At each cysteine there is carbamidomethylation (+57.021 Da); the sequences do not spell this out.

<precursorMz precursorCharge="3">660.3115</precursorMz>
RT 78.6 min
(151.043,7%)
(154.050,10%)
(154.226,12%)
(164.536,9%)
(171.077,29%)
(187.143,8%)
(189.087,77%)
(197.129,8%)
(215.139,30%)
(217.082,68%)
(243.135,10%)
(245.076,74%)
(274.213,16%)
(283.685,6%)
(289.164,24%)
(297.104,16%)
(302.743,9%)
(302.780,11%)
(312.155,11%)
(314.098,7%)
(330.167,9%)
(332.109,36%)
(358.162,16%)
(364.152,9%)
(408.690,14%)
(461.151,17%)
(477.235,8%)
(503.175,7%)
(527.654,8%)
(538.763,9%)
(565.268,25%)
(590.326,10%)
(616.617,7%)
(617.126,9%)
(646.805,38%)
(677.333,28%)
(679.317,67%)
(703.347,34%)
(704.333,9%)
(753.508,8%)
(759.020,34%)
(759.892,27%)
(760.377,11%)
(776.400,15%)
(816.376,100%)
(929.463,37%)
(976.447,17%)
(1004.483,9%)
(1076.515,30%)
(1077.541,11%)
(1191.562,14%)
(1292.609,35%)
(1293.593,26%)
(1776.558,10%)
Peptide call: SEDEILTDFLHNFEGGR
P(correct): 0.99
Other possibilities: none
Formula: C86H127N23O31 | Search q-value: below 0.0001 | Precursor neutral mass: 1977.913 Da | Residues the ladder does not order: S1-E2, F13-E14, G15-R17
Matched peaks:
(151.043,7%) = n/a
(154.050,10%) = n/a
(154.226,12%) = n/a
(164.536,9%) = n/a
(171.077,29%) = n/a
(187.143,8%) = int(LT-CO)
(189.087,77%) = a(2)
(197.129,8%) = int(LT-H2O)
(215.139,30%) = int(LT)
(217.082,68%) = b(2)
(243.135,10%) = int(EI)
(245.076,74%) = int(ED)
(274.213,16%) = n/a
(283.685,6%) = n/a
(289.164,24%) = y(3)
(297.104,16%) = n/a
(302.743,9%) = n/a
(302.780,11%) = n/a
(312.155,11%) = int(LTD-H2O)
(314.098,7%) = b(3)-H2O
(330.167,9%) = int(LTD)
(332.109,36%) = b(3)
(358.162,16%) = int(DEI)
(364.152,9%) = int(TDF)
(408.690,14%) = y(7)++
(461.151,17%) = b(4)
(477.235,8%) = int(LTDF)
(503.175,7%) = n/a
(527.654,8%) = n/a
(538.763,9%) = y(9)++
(565.268,25%) = y(5)
(590.326,10%) = n/a
(616.617,7%) = n/a
(617.126,9%) = n/a
(646.805,38%) = y(11)++
(677.333,28%) = n/a
(679.317,67%) = y(6)
(703.347,34%) = y(12)++
(704.333,9%) = n/a
(753.508,8%) = n/a
(759.020,34%) = n/a
(759.892,27%) = y(13)++
(760.377,11%) = n/a
(776.400,15%) = n/a
(816.376,100%) = y(7)
(929.463,37%) = y(8)
(976.447,17%) = n/a
(1004.483,9%) = n/a
(1076.515,30%) = y(9)
(1077.541,11%) = n/a
(1191.562,14%) = y(10)
(1292.609,35%) = y(11)
(1293.593,26%) = n/a
(1776.558,10%) = n/a

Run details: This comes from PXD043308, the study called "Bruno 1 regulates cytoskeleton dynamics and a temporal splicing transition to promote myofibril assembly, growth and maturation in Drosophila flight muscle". Species of origin: Drosophila melanogaster. Digestion enzyme: trypsin. How were the spectra acquired? On Q Exactive HF, using HCD.